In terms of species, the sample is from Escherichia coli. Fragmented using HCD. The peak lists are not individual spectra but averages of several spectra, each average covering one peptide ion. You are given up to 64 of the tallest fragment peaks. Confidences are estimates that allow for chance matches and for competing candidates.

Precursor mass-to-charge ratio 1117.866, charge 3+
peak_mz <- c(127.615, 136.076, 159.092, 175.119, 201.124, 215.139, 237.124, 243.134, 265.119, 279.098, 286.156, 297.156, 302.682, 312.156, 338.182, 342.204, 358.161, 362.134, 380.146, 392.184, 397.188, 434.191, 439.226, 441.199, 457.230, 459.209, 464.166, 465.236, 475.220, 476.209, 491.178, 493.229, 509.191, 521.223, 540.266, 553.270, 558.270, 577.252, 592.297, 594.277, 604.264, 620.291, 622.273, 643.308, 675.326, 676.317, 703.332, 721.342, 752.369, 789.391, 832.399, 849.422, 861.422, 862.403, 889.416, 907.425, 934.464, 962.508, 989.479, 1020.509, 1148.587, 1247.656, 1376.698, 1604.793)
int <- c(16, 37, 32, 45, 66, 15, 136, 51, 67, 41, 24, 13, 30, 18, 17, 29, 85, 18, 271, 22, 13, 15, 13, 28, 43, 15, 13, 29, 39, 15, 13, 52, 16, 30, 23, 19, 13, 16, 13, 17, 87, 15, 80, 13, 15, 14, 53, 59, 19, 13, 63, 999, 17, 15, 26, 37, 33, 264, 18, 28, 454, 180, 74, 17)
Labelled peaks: {"imm Y": 136.076, "imm W": 159.092, "y1": 175.119, "LE-CO internal": 215.139, "TY-CO internal": 237.124, "LE internal": 243.134, "TY internal": 265.119, "YD internal": 279.098, "VW internal": 286.156, "PAQ internal": 297.156, "y2": 338.182, "LEV internal": 342.204, "DLE internal": 358.161, "TYD-H2O internal": 362.134, "TYD internal": 380.146, "YDL internal": 392.184, "y3": 439.226, "DLEV internal": 457.230, "TYDL internal": 493.229, "YDLE internal": 521.223, "y4": 553.270, "y6": 752.369, "y7-NH3": 832.399, "y7": 849.422, "y8": 962.508, "y9": 1148.587, "y10": 1247.656, "y11": 1376.698}
Interpretation: IILC[Carbamidomethyl]TGDM[Oxidation]GFGACKTYDLEVWIPAQNTYR (confidence 90%)
Mods: carbamidomethylation on C4 and oxidation on M8; Theoretical neutral mass: 3350.5774 Da; Order not fixed by the main ion series: I1-L18, A24-Q25